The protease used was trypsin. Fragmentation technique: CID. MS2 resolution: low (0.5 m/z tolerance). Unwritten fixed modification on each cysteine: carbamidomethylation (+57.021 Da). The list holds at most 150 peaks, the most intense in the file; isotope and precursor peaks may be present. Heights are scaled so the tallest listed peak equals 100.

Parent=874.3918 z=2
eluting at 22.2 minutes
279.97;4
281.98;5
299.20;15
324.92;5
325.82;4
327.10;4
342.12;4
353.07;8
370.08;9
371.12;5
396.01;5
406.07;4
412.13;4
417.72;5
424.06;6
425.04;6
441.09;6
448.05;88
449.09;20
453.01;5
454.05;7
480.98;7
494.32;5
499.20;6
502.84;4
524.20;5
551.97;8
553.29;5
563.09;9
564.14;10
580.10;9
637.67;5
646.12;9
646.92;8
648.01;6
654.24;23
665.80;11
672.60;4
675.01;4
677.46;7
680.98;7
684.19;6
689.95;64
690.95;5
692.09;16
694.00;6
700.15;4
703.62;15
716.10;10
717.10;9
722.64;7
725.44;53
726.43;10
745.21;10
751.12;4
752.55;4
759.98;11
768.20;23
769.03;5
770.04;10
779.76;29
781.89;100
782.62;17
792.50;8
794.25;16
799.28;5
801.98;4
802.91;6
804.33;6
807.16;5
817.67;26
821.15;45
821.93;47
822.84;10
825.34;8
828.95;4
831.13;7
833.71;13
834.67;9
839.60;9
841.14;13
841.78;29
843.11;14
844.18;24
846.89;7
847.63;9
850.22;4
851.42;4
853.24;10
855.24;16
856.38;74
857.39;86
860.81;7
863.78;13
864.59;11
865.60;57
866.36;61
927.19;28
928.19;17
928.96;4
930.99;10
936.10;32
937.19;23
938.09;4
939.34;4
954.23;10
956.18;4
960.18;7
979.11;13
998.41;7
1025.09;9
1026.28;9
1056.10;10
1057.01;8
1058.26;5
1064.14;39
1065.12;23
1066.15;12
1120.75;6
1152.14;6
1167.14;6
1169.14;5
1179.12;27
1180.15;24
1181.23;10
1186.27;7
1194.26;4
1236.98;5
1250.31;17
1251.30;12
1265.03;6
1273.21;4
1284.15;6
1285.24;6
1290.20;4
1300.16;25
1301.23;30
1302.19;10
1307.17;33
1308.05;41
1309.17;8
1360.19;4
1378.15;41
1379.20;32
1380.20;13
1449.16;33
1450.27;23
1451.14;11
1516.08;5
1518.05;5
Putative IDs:
* NALAAGADKDEEDSEGR: near certain
Calculated mass: 1746.7656 Da | Precursor error: +1.9 ppm | Bonds covered: 12 of 16 | Precursor neutral mass: 1746.769 Da
Interpreted peaks:
- 281.98: b3-NH3
- 370.08: b4
- 424.06: b5-NH3
- 441.09: b5
- 448.05: y4
- 449.09: y4 iso1
- 480.98: b6-NH3
- 551.97: b7-NH3
- 563.09: y5
- 654.24: y12++
- 675.01: y6-NH3
- 684.19: b8
- 689.95: y13++
- 692.09: y6
- 725.44: y14++
- 781.89: y15++
- 794.25: b9-H2O
- 802.91: y7-H2O
- 821.15: y7
- 927.19: b10
- 928.19: b10 iso1
- 936.10: y8
- 937.19: y8 iso1
- 1056.10: b11
- 1057.01: b11 iso1
- 1064.14: y9
- 1065.12: y9 iso1
- 1167.14: b12-H2O
- 1179.12: y10
- 1180.15: y10 iso1
- 1250.31: y11
- 1251.30: y11 iso1
- 1290.20: y12-NH3
- 1300.16: b13
- 1307.17: y12
- 1360.19: y13-H2O
- 1378.15: y13
- 1379.20: y13 iso1
- 1449.16: y14
- 1450.27: y14 iso1